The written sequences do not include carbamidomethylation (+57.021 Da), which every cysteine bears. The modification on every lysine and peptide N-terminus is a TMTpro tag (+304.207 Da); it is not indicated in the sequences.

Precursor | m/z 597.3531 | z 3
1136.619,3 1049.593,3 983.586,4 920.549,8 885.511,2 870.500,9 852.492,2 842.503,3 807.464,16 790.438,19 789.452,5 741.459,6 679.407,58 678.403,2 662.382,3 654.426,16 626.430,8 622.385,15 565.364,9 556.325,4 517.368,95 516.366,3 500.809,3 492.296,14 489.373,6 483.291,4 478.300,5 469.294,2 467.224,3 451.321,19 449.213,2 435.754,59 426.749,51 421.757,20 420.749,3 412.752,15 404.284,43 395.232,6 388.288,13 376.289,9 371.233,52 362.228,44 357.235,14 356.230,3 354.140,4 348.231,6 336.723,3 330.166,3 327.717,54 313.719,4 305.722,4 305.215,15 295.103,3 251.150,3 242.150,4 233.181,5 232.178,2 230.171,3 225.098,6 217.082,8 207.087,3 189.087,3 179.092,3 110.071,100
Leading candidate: VIHSELQGGNK
Match probability: 99%
Modifications: only the fixed ones | Elemental formula: C66[13C]14H134N18[15N]4O23 | Mass error: +1.8 ppm | Matched intensity: 86% | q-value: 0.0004 | Protein match: CD109 antigen (CD109, Q6YHK3) | Measured neutral mass: 1789.037 Da | Order not shown by the fragments: none
Ions assigned: immonium H 110.071 | int(SE-CO) 189.087 | int(HS-H2O) 207.087 | int(SE) 217.082 | int(HS) 225.098 | int(LQ) 242.150 | int(IH) 251.150 | whole tag 305.215 | b_3++ 327.717 | int(SEL) 330.166 | int(HSE) 354.140 | b_4-H2O++ 362.228 | b_4++ 371.233 | a_1 376.289 | b_1 404.284 | b_5-H2O++ 426.749 | b_5++ 435.754 | y_1 451.321 | int(IHSE) 467.224 | b_6-H2O++ 483.291 | a_2 489.373 | b_6++ 492.296 | b_2 517.368 | b_7++ 556.325 | y_2 565.364 | y_3 622.385 | a_3 626.430 | b_3 654.426 | y_4-NH3 662.382 | y_4 679.407 | b_4 741.459 | y_5-NH3 790.438 | y_5 807.464 | a_5 842.503 | b_5-H2O 852.492 | b_5 870.500 | y_6 920.549 | b_6 983.586 | y_7 1049.593 | y_8 1136.619

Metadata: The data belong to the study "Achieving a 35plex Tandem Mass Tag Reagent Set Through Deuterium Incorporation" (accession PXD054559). Source organism: Homo sapiens. The peptides come from proteins digested with trypsin. Ions fragmented via HCD.